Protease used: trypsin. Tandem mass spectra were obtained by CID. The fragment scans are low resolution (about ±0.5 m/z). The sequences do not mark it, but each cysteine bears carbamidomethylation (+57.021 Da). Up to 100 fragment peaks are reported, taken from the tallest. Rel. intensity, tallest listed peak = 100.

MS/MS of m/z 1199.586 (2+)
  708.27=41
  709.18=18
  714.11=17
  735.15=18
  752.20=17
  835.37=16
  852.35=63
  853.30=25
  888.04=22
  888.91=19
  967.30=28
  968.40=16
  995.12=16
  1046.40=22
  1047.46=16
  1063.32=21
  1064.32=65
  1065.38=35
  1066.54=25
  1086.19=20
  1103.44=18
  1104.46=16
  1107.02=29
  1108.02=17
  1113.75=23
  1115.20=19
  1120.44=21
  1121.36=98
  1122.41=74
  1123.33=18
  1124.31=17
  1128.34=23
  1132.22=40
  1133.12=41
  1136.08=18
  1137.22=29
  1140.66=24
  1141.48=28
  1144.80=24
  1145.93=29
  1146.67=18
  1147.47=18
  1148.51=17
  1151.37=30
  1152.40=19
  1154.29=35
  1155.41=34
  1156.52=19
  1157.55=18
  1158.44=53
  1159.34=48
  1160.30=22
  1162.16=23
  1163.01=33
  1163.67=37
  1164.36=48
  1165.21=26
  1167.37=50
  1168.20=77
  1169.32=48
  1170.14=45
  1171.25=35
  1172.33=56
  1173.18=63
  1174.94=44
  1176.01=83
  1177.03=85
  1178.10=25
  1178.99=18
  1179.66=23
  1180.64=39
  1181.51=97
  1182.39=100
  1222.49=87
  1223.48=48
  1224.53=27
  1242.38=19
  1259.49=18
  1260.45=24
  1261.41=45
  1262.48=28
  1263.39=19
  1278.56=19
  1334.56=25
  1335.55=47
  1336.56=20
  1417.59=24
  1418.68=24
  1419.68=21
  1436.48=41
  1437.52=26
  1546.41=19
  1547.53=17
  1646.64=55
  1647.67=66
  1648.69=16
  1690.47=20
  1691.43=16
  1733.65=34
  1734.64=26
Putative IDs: {"ANGM[+15.9949]FQSPLTLTGPN[+0.9840]GSPYTVTK": 0.95}
Modified residues: oxidation on M4 and deamidation on N15
Molecular formula: C105H164N26O36S
Calculated mass: 2397.1522 Da
Share of listed intensity explained: 37%
Backbone bonds with an ion: 11 of 22
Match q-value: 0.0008
Measured neutral mass: 2397.157 Da
Order not fixed by the main ion series: A1-N2, G3-Q6, P8-L9, G16-S17, P18-K23
Labelled peaks: 1121.36 -> y11, 1222.49 -> y12, 1122.41 -> y11 M+1, 1647.67 -> y16 M+1, 1064.32 -> y10, 852.35 -> y8, 1646.64 -> y16, 1158.44 -> b11-H2O, 1223.48 -> y12 M+1, 1159.34 -> b11-H2O M+1, 1335.55 -> y13, 708.27 -> y6, 1436.48 -> y14, 1065.38 -> y10 M+1, 1733.65 -> y17, 1107.02 -> y21++, 967.30 -> y9, 1734.64 -> y17 M+1, 1437.52 -> y14 M+1, 853.30 -> y8 M+1, 1334.56 -> b13, 1260.45 -> b12-NH3, 1046.40 -> b10-NH3 or y10-H2O, 1063.32 -> b10, 1336.56 -> y13 M+1, 735.15 -> b7-NH3, 1259.49 -> b12-H2O, 1103.44 -> y11-H2O, 709.18 -> y6 M+1, 752.20 -> b7, 968.40 -> y9 M+1, 1104.46 -> y11-H2O M+1